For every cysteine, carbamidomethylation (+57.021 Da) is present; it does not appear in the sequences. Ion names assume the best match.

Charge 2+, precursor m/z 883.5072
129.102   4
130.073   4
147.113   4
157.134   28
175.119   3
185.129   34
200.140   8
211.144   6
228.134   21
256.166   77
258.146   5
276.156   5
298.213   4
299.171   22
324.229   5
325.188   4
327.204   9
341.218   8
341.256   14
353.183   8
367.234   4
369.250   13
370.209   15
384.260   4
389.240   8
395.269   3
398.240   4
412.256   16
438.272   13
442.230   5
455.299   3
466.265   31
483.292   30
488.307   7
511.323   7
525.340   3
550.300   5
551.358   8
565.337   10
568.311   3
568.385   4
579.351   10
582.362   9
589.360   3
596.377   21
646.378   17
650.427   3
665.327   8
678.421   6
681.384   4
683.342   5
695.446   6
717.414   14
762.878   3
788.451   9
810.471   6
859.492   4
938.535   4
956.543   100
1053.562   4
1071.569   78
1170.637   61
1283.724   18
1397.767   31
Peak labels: y_1 147.113, y_2 276.156, y_3 389.240, y_4 488.307, y_5 589.360, y_6 646.378, y_7 717.414, y_8 788.451, y_9 859.492, y_10 956.543, y_11 1071.569, y_12 1170.637, y_13 1283.724, y_14 1397.767, b_2 185.129, b_3 256.166, b_4 369.250, b_5 483.292, b_6 596.377, b_7 695.446, b_8 810.471, y_1-H2O 129.102, y_2-H2O 258.146, y_10-H2O 938.535, y_11-H2O 1053.562, b_5-NH3 466.265, b_6-NH3 579.351, b_7-NH3 678.421, a_2 157.134, a_4 341.256, a_5 455.299, a_6 568.385, int. IN-CO 200.140, int. IN 228.134, int. LAI 298.213, int. AIN 299.171, int. NLV 327.204, int. INL 341.218, int. LAIN 412.256, int. NLVD 442.230
Candidate sequences: {"ALAINLVDPAAAGTVIEK": "99%"}
Mods: none
Formula: C79H136N20O25
Precursor mass error: +0.7 ppm
Bonds covered: 16 of 17
From protein: D-galactose/methyl-galactoside binding periplasmic protein MglB (mglB, P0AEE5)
Location: 85-102
Precursor neutral mass: 1765.000 Da
Order taken from the database: A1-L2

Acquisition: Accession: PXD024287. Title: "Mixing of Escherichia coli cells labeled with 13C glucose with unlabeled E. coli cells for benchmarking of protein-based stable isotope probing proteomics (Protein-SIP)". Organism of origin: Escherichia coli. Benchmark for protein-based stable isotope probing (Protein-SIP) algorithms. Escherichia coli was grown to near-complete labeling on M9 glucose in which 1% or 10% of the glucose was single-carbon (13C2) or fully labeled (13C1-6) 13C glucose, in triplicate cultures. Labeled cells were then mixed with unlabeled cells at fixed ratios (50% to 99% unlabeled) to test quantification of partial labeling. The sample: strain: K-12; material: cell pellet; medium: M9 minimal medium with glucose. Cleavage enzyme: trypsin. Fragmentation: HCD; instrument: Q Exactive Plus.